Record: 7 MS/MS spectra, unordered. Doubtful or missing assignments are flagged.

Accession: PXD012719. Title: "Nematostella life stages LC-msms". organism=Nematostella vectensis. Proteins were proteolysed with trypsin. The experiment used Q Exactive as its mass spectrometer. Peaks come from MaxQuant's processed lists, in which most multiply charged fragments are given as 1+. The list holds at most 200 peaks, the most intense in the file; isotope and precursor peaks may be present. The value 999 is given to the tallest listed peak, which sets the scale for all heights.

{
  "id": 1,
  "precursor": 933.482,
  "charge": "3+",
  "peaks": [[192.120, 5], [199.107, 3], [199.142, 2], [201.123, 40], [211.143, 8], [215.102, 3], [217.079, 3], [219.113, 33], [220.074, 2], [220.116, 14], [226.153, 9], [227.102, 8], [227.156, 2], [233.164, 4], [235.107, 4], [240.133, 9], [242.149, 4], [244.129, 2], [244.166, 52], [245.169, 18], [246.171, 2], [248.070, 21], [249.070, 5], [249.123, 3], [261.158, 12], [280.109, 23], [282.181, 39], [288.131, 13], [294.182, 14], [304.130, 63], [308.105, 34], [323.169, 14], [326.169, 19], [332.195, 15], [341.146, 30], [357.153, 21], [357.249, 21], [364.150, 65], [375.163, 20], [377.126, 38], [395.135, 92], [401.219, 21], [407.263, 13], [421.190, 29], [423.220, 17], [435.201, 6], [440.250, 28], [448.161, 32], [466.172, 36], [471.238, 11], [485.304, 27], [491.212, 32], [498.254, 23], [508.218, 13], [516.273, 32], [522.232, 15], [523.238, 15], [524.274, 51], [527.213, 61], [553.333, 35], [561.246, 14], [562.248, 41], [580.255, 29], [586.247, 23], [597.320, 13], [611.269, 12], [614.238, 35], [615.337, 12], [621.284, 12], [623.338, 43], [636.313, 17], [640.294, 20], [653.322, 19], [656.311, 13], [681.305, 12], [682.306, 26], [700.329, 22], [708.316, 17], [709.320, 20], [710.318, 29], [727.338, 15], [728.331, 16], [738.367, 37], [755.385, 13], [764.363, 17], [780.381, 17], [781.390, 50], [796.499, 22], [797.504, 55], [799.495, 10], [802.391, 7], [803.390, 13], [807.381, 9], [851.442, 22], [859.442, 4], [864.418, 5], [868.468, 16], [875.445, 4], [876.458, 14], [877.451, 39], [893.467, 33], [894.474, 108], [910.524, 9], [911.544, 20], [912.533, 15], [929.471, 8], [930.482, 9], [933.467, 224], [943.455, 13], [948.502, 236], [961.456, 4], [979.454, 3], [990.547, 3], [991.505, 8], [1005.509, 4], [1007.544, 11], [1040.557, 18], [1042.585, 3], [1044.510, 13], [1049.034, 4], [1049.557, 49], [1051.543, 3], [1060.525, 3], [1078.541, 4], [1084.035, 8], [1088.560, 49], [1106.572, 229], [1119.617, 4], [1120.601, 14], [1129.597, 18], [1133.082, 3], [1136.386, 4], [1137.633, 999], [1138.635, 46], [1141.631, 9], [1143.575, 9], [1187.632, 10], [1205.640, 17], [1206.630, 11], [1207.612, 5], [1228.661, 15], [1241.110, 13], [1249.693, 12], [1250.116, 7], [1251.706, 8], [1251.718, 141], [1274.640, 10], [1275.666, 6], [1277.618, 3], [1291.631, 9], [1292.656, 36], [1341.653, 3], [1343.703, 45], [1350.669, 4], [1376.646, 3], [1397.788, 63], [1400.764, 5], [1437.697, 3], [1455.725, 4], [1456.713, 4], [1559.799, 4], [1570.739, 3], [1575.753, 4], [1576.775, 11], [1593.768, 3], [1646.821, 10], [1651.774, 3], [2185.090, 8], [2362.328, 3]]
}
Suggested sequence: VTVTDVSAIKDVDYSVGTPLDVTFEK, probability 0.99
Share of listed intensity explained: 25% | Cleavages seen: 18 of 25 | Residues the ladder does not order: V1-T2, T4-D5, A8-D11, F24-K26
Peaks accounted for: 423.220 = y3, 524.274 = y4, 623.338 = y5, 738.367 = y6, 851.442 = y7, 948.502 = y8, 1049.557 = y9, 1106.572 = y10, 1205.640 = y11, 1292.656 = y12, 1455.725 = y13, 1570.739 = y14, 1049.034 = y19(2+), 1250.116 = y23(2+), 201.123 = b2, 516.273 = b5, 615.337 = b6, 1129.597 = b11, 1228.661 = b12, 1343.703 = b13, 1593.768 = b15, 875.445 = b17(2+), 1088.560 = b21(2+), 930.482 = y8-18, 1187.632 = y11-18, 1274.640 = y12-18, 1275.666 = y12-17, 1437.697 = y13-18, 1084.035 = y20-17(2+), 1133.082 = y21-18(2+), 1241.110 = y23-18(2+), 1341.653 = y25-17(2+), 282.181 = b3-18, 498.254 = b5-18, 597.320 = b6-18, 755.385 = b8-18, 868.468 = b9-18, 1576.775 = b15-17, 244.129 = internal SVG, 326.169 = internal PLD

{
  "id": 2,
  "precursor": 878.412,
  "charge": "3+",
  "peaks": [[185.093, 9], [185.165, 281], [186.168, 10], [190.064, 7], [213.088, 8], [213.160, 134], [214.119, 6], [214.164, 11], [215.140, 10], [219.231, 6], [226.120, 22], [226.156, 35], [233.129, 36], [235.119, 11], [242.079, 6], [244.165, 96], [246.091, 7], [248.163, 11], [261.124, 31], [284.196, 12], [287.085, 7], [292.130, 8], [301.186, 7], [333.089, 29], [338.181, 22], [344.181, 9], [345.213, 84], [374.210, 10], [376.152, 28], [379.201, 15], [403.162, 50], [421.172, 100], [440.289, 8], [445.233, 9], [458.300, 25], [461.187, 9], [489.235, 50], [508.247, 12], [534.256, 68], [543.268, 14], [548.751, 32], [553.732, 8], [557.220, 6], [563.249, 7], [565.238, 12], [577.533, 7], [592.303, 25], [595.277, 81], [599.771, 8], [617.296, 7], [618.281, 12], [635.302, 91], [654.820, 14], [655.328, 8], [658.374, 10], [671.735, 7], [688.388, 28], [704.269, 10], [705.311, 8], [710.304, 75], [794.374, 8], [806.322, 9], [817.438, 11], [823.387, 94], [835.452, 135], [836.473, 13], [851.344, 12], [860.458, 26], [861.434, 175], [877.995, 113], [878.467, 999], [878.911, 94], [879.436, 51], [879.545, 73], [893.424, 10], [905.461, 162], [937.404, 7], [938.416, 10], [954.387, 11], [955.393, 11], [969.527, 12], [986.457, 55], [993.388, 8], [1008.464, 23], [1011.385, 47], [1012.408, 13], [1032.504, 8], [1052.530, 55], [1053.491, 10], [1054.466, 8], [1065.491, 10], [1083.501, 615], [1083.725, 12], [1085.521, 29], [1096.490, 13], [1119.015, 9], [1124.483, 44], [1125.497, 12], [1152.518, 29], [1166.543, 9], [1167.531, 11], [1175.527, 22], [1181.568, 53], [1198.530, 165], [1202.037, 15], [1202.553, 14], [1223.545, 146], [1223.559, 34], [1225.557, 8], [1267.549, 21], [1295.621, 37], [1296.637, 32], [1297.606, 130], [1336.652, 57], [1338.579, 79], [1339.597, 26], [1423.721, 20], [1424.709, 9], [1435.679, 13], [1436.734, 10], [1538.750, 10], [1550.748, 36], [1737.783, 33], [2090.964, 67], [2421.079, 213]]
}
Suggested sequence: LVADGSPHC(+57.02)GTAGIVDPYLDSEMTK, probability 0.99
Share of listed intensity explained: 41% | Cleavages seen: 16 of 24 | Residues the ladder does not order: L1-V2, D4-S6, P7-T11, T24-K25
Peaks accounted for: 248.163 = y2, 379.201 = y3, 508.247 = y4, 595.277 = y5, 710.304 = y6, 823.387 = y7, 986.457 = y8, 1083.501 = y9, 1198.530 = y10, 599.771 = y10(2+), 1297.606 = y11, 1538.750 = y14, 2090.964 = y19, 1175.527 = y22(2+), 2421.079 = y23, 213.160 = b2, 284.196 = b3, 543.268 = b6, 1166.543 = b12, 1223.545 = b13, 1336.652 = b14, 1435.679 = b15, 1550.748 = b16, 1065.491 = y9-18, 1202.037 = y23-18(2+), 1119.015 = b22-18(2+), 185.165 = a2, 185.093 = internal SP, 213.088 = internal DP, 233.129 = internal PY-28, 235.119 = internal PH, 261.124 = internal PY, 374.210 = internal PYL, 376.152 = internal DPY, 489.235 = internal DPYL, 705.311 = internal PYLDSE, 186.168 = a2+i, 214.164 = b2+i

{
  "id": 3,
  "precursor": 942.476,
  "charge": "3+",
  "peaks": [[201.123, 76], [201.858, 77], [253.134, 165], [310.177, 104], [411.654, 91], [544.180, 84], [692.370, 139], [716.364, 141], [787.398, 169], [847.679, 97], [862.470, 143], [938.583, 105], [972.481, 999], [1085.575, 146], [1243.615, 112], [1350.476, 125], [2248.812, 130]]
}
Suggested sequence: VFFGQLLGMSDPLSFTLGQAGYSVYK, probability 0.90
Share of listed intensity explained: 66% | Cleavages seen: 7 of 25 | Residues the ladder does not order: V1-L6, L7-G8, M9-T16, G18-Q19, G21-V24, Y25-K26
Peaks accounted for: 310.177 = y2, 716.364 = y6, 787.398 = y7, 972.481 = y9, 1085.575 = y10, 692.370 = b6, 862.470 = b8, 201.123 = internal LS

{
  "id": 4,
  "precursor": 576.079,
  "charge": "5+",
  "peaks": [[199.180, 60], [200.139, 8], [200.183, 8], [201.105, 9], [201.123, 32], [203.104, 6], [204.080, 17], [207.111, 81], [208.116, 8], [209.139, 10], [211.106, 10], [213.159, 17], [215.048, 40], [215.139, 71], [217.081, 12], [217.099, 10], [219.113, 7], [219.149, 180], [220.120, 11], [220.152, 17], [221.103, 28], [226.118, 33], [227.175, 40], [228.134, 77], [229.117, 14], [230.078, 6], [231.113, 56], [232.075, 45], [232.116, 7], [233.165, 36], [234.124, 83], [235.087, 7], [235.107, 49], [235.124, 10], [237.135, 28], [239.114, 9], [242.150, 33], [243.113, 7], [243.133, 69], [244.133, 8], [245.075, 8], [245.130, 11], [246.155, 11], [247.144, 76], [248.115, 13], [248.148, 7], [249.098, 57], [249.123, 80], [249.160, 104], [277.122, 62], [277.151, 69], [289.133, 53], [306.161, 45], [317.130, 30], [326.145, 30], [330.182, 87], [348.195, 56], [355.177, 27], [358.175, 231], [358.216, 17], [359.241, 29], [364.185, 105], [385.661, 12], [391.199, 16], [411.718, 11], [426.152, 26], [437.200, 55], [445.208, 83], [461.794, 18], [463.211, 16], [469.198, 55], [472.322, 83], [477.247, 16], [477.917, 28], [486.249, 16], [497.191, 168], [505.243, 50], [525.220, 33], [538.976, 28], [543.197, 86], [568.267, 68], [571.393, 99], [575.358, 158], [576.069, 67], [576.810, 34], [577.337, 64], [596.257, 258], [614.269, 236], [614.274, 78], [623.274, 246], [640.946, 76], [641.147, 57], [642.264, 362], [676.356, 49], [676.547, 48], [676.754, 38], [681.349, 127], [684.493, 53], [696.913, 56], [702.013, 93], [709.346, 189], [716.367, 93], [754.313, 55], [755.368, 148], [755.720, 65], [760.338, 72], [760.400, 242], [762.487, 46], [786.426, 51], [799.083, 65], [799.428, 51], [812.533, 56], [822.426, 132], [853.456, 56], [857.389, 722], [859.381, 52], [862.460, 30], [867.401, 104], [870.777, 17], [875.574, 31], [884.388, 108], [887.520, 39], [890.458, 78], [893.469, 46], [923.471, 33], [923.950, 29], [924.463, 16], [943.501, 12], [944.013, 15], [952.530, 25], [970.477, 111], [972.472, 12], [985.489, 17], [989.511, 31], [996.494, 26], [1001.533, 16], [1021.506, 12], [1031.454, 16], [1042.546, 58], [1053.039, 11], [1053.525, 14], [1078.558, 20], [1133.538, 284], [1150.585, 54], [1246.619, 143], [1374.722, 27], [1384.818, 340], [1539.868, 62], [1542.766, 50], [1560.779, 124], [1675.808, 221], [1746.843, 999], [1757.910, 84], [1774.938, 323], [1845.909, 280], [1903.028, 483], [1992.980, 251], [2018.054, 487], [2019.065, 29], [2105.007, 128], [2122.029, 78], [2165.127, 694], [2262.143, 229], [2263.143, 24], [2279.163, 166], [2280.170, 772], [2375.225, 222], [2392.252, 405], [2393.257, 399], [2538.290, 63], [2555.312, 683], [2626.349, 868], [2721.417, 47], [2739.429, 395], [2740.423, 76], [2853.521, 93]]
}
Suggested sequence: STHC(+57.02)GVLEFVADEGKIYLPHWMMR, probability 0.99
Share of listed intensity explained: 27% | Cleavages seen: 19 of 23 | Residues the ladder does not order: S1-H3, C4-G5, M23-R24
Peaks accounted for: 306.161 = y2, 437.200 = y3, 623.274 = y4, 760.338 = y5, 857.389 = y6, 970.477 = y7, 1133.538 = y8, 1246.619 = y9, 1374.722 = y10, 716.367 = y11(2+), 477.917 = y11(3+), 1560.779 = y12, 1675.808 = y13, 1746.843 = y14, 1845.909 = y15, 1992.980 = y16, 2122.029 = y17, 326.145 = b3, 543.197 = b5, 642.264 = b6, 884.388 = b8, 1031.454 = b9, 289.133 = y2-17, 1542.766 = y12-18, 2105.007 = y17-17, 614.269 = a6, 317.130 = internal C(+57.02)GV

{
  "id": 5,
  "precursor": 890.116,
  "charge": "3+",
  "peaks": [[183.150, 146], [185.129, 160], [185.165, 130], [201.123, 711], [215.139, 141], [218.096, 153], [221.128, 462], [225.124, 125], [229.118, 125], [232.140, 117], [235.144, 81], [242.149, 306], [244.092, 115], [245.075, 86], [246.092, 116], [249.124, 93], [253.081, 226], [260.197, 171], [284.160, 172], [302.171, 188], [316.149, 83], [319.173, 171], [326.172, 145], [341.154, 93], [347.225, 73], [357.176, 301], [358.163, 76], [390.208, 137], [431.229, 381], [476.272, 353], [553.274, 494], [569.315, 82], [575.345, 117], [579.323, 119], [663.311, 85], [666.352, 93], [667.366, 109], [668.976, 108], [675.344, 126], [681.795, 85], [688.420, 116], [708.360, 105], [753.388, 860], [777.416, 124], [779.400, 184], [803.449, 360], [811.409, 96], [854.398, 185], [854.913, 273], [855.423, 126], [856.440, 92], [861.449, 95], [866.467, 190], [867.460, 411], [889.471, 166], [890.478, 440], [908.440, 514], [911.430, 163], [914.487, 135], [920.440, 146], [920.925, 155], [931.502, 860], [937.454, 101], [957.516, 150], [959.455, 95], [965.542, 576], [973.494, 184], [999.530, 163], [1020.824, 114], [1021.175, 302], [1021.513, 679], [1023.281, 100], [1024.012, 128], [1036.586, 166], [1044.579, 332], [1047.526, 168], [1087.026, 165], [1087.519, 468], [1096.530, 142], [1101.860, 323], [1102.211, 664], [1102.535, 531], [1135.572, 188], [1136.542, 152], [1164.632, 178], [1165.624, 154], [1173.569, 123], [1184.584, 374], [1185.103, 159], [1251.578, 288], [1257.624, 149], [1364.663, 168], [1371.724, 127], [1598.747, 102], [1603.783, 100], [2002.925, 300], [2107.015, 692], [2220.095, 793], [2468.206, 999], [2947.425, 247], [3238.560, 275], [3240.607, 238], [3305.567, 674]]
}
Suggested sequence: SLTFLDEIQEKIDDIEAESMTIK, probability 0.99
Share of listed intensity explained: 28% | Cleavages seen: 14 of 22 | Residues the ladder does not order: S1-L2, D6-Q9, E10-K11, S19-T21, I22-K23
Peaks accounted for: 260.197 = y2, 579.323 = y5, 708.360 = y6, 779.400 = y7, 390.208 = y7(2+), 908.440 = y8, 1021.513 = y9, 1136.542 = y10, 1251.578 = y11, 1364.663 = y12, 811.409 = y14(2+), 2107.015 = y18, 2220.095 = y19, 2468.206 = y21, 201.123 = b2, 302.171 = b3, 1047.526 = b9, 1603.783 = y14-18, 284.160 = b3-18, 431.229 = b4-18, 358.163 = internal LDE

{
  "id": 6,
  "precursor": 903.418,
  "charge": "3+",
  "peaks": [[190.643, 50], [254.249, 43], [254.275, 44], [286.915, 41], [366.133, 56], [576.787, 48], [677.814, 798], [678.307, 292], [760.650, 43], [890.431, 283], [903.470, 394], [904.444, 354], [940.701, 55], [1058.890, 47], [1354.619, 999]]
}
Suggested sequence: (-17.03)-QKSEAFSHRGDQLTTAEWEETM(+15.99)K, probability 0.45
Peaks accounted for: 1354.619 = b12, 677.814 = b12(2+)

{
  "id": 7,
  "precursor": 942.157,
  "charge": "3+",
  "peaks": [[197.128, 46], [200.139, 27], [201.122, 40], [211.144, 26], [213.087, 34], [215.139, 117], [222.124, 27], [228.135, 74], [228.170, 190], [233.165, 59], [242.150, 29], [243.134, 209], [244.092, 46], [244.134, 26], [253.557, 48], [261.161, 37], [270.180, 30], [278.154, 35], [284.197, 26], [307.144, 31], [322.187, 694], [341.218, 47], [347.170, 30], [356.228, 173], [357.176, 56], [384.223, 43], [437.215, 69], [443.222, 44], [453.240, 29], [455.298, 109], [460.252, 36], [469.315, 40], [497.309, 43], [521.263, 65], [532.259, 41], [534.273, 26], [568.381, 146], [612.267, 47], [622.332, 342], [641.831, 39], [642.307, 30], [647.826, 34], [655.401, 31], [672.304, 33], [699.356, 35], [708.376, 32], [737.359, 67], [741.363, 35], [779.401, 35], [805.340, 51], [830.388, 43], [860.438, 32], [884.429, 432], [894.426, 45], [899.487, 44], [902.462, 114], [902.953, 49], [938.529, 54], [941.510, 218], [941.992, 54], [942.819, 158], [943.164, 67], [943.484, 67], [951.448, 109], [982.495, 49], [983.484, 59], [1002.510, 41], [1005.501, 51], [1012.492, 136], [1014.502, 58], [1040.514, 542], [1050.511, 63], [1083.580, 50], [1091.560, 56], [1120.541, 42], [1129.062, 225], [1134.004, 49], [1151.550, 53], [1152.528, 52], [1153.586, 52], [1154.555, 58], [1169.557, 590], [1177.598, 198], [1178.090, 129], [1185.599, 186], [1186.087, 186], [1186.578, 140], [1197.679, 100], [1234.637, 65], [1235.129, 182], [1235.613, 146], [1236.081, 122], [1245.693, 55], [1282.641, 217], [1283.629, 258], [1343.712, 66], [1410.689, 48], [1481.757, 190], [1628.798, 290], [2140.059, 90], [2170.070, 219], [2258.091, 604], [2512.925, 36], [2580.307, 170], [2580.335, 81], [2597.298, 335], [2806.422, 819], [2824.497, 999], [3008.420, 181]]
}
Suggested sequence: VKQVLSANNEIFAQIEGVFDGKDFR, probability 0.99
Share of listed intensity explained: 50% | Cleavages seen: 18 of 24 | Residues the ladder does not order: V1-K2, A7-E10, G21-K22, F24-R25
Peaks accounted for: 322.187 = y2, 437.215 = y3, 622.332 = y5, 737.359 = y6, 884.429 = y7, 983.484 = y8, 1040.514 = y9, 1169.557 = y10, 1282.641 = y11, 641.831 = y11(2+), 1410.689 = y12, 1481.757 = y13, 741.363 = y13(2+), 1628.798 = y14, 2170.070 = y19, 1129.062 = y20(2+), 1185.599 = y21(2+), 1235.129 = y22(2+), 2597.298 = y23, 228.170 = b2, 356.228 = b3, 455.298 = b4, 568.381 = b5, 655.401 = b6, 1083.580 = b10, 1343.712 = b12, 1151.550 = y10-18, 1152.528 = y10-17, 1120.541 = y20-17(2+), 2580.307 = y23-17, 211.144 = b2-17, 200.139 = internal QV-28, 201.122 = internal LS, 215.139 = internal EI-28, 228.135 = internal QV, 233.165 = internal IF-28, 242.150 = internal QI, 243.134 = internal EI, 244.092 = internal NE, 261.161 = internal IF, 341.218 = internal QVL, 347.170 = internal FAQ, 357.176 = internal NEI, 460.252 = internal IFAQ, 469.315 = internal KQVL